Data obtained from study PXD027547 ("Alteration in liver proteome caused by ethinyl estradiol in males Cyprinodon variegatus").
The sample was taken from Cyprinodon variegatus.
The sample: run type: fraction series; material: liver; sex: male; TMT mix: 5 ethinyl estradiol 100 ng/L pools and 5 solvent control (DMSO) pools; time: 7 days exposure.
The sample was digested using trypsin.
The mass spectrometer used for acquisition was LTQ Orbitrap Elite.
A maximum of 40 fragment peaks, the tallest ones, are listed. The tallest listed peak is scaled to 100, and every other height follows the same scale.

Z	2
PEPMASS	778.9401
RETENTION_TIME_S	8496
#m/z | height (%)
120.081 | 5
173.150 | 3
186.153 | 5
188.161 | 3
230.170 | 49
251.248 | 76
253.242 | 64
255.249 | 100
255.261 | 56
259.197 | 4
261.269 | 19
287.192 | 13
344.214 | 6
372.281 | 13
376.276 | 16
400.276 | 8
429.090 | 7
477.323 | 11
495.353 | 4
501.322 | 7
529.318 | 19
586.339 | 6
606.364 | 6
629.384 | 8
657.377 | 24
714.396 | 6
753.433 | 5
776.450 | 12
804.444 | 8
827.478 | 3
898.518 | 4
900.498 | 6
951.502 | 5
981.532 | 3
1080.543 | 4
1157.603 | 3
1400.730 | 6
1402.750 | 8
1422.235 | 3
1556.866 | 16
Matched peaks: 376.28 (y1), 477.32 (y2), 606.36 (y3), 753.43 (y4), 900.50 (y5), 1157.60 (y7), 287.19 (b1), 400.28 (b2), 529.32 (b3), 657.38 (b4), 804.44 (b5), 259.20 (a1), 372.28 (a2), 501.32 (a3), 629.38 (a4), 776.45 (a5), 1556.87 (parent), 120.08 (immonium F), 230.17 (intact tag)
Leading candidate: (+229.16)-GLEQFFETK(+229.16) - 99%
Chemical formula: C67[13C]8H115N13[15N]2O20
Mass error: +0.3 ppm
Intensity explained: 37%
Backbone bonds with an ion: 8 of 8
From protein: UDP-glucuronosyltransferase (A0A3Q2ED35)
Taxon: Cyprinodon variegatus